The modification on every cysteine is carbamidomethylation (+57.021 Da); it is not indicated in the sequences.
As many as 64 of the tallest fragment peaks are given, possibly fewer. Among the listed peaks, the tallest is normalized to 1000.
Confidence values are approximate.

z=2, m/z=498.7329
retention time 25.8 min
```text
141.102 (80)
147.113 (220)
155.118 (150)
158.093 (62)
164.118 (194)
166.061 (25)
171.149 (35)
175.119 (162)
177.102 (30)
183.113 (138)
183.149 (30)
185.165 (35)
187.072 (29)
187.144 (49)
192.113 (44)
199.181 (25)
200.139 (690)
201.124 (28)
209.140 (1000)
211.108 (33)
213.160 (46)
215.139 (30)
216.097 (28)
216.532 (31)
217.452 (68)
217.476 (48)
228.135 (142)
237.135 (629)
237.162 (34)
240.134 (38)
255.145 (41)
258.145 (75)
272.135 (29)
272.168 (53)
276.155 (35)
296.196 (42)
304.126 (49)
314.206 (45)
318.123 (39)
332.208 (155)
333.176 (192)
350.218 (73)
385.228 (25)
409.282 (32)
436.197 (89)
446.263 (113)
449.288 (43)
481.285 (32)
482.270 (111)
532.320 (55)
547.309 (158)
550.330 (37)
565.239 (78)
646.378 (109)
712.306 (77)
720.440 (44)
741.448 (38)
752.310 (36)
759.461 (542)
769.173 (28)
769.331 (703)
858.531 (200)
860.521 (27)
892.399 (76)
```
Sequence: NIGFETCR [0.99]
Modified residues: only the fixed ones; Calculated monoisotopic mass: 995.4495 Da; Matched intensity: 28%; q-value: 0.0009; From protein: CD44 antigen (CD44, Q29423); Protein's organism: Bos taurus; Residues the ladder does not order: N1-I2, T6-C7
Peak assignments:
  158.093 y1-17
  175.119 y1
  200.139 a2
  211.108 b2-17
  228.135 b2
  318.123 y2-17
  436.197 y3
  565.239 y4
  712.306 y5
  752.310 y6-17
  769.331 y6
Further peaks fit a co-eluting peptide: HVLVTLGEK (2+, m/z 498.30): y1 147.113, b2 237.135, y2 276.155, y3 333.176, b3 350.218, y4 446.263, b4 449.288, y5 547.309, y6 646.378, b7 720.440, y7 759.461, y8 858.531

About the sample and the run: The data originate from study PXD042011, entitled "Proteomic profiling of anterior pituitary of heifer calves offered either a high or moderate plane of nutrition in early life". This one is from Bos taurus. Proteins were digested with trypsin. Measured on Q Exactive HF (HCD).